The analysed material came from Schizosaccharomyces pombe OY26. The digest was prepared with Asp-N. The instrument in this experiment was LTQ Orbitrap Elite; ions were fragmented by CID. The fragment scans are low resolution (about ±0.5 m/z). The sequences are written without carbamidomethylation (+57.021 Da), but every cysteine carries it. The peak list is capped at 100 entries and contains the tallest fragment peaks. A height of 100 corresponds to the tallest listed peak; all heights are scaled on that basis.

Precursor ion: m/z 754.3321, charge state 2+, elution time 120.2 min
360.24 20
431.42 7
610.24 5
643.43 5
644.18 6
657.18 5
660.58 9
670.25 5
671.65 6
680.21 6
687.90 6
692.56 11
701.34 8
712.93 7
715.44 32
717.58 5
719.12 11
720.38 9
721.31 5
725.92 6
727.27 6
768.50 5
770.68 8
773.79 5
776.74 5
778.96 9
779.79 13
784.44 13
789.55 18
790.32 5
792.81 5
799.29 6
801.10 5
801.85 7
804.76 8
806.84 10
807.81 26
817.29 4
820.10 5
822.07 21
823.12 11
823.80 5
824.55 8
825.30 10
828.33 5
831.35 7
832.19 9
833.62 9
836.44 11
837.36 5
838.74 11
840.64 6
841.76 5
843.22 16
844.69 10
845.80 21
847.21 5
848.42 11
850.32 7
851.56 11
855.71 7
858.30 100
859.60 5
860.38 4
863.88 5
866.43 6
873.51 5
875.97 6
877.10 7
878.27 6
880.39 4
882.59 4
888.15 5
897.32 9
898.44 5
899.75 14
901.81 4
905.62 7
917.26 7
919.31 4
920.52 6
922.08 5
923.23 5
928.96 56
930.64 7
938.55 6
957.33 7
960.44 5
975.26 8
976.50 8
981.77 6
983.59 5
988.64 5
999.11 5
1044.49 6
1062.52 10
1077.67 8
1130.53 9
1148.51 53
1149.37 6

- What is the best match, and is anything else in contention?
  1) DACVSWEQTAPML	0.99

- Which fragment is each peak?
  y3 at 360.24, y4 at 431.42, b6-H2O at 701.34, y7 at 789.55, b7 at 848.42, y9-H2O at 1044.49, y9 at 1062.52, b10-H2O at 1130.53, b10 at 1148.51, b10 13C at 1149.37

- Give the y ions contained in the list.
  y3, y4, y7 and y9.

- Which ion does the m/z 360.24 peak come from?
  m/z 360.24 is y3: the last 3 residues (PML), charge 1+.

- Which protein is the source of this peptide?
  Phospho-2-dehydro-3-deoxyheptonate aldolase, tyrosine-inhibited (aro4, Q9UT09), residues 343 to 355.